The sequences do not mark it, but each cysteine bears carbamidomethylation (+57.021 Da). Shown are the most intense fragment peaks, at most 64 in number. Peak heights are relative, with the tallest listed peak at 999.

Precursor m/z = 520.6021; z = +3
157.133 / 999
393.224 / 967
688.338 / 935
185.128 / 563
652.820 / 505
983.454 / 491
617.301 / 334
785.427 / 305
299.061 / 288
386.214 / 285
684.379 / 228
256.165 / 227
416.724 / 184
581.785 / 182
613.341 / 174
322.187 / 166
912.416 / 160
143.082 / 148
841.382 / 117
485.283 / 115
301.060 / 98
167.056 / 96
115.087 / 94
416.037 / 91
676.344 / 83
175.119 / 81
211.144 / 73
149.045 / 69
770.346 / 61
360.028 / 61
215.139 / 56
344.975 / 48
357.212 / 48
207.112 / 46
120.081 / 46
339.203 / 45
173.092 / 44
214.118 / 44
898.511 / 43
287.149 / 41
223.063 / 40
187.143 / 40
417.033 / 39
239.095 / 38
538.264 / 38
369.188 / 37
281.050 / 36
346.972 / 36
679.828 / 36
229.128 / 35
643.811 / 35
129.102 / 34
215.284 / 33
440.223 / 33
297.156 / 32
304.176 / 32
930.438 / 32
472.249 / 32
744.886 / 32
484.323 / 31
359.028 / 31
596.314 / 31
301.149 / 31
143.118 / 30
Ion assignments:
393.22 → y3
676.34 → y6
416.72 → y7++
538.26 → y9++
581.79 → y10++
617.30 → y11++
652.82 → y12++
688.34 → y13++
744.89 → y14++
185.13 → b2
256.17 → b3
229.13 → y2-NH3
930.44 → y8-NH3
643.81 → y12-H2O++
679.83 → y13-NH3++
157.13 → a2
214.12 → int(AAA)
301.15 → int(AAAS)
304.18 → int(FR)
369.19 → int(DRP)
440.22 → int(DRPA)
120.08 → imm(F)
ID: ALAAASQDRPADFRA
Match confidence: near certain, 99%
Modifications: none
Elemental formula: C66H106N22O22
Calculated monoisotopic mass: 1558.7852 Da
Error: -0.5 ppm
Explained intensity: 57%
Bond coverage: 9 of 14
Likely interfering peptide: AALTAQVPGGR/2 at m/z 520.80, with b2 143.08, y1 175.12, b4 357.21, y4 386.21, y5 485.28, y6 613.34, y7 684.38, y8 785.43, y9 898.51

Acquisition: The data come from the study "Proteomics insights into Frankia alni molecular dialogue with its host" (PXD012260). Species: Frankia alni ACN14a. The sample: strain: ACN14a. Digest: trypsin. MS/MS acquired on Q Exactive.